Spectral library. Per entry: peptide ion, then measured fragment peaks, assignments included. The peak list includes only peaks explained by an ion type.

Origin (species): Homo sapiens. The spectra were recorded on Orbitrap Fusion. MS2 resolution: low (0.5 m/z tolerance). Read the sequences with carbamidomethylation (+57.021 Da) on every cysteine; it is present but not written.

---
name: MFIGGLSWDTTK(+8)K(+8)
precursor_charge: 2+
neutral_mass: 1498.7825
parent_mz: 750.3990
msms:
  - [137.13, 0.30, "y1-H2O"]
  - [155.04, 0.13, "y1"]
  - [159.06, 0.21, "immonium W"]
  - [251.07, 1.00, "a2"]
  - [261.10, 0.08, "b2-H2O"]
  - [279.10, 0.44, "b2"]
  - [291.23, 0.08, "y2"]
  - [392.21, 0.13, "b3 or y3"]
  - [493.32, 0.17, "y4"]
  - [554.99, 0.15, "y10++"]
  - [608.37, 0.11, "y5"]
  - [611.49, 0.08, "y11++"]
  - [794.48, 0.12, "y6"]
  - [881.48, 0.25, "y7"]
  - [882.43, 0.13, "y7 13C"]
  - [994.49, 0.10, "y8"]
  - [1051.56, 0.19, "y9"]
  - [1052.47, 0.08, "y9 13C"]
  - [1090.51, 0.11, "b10-H2O"]
  - [1108.57, 0.76, "y10"]
  - [1109.54, 0.38, "y10 13C"]
  - [1221.68, 0.38, "y11"]
  - [1222.63, 0.19, "y11 13C"]
Confidence: 99%

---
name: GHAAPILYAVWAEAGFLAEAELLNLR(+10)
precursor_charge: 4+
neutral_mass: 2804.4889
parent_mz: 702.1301
msms:
  - [159.10, 0.72, "immonium W"]
  - [185.09, 0.49, "y1"]
  - [298.22, 0.19, "y2"]
  - [337.15, 0.26, "b4"]
  - [412.34, 1.00, "y3"]
  - [447.87, 0.39, "b9++"]
  - [497.57, 0.19, "b10++"]
  - [525.35, 0.67, "y4"]
  - [526.35, 0.21, "y4 13C"]
  - [547.35, 0.28, "b6"]
  - [590.30, 0.20, "b11++"]
  - [638.45, 0.46, "y5"]
  - [660.41, 0.78, "b7"]
  - [661.32, 0.29, "b7 13C"]
  - [767.51, 0.56, "y6"]
  - [768.38, 0.23, "y6 13C"]
  - [823.45, 0.23, "b8"]
  - [838.51, 0.72, "y7"]
  - [839.59, 0.32, "y7 13C"]
  - [894.50, 0.65, "b9"]
  - [895.46, 0.31, "b9 13C"]
  - [967.55, 0.52, "y8"]
  - [968.51, 0.31, "y8 13C"]
  - [993.57, 0.46, "b10"]
  - [994.58, 0.35, "b10 13C"]
  - [1038.57, 0.72, "y9"]
  - [1039.56, 0.43, "y9 13C"]
  - [1151.71, 0.34, "y10"]
  - [1152.72, 0.19, "y10 13C"]
  - [1355.71, 0.15, "y12"]
  - [1426.79, 0.14, "y13"]
Confidence: 99%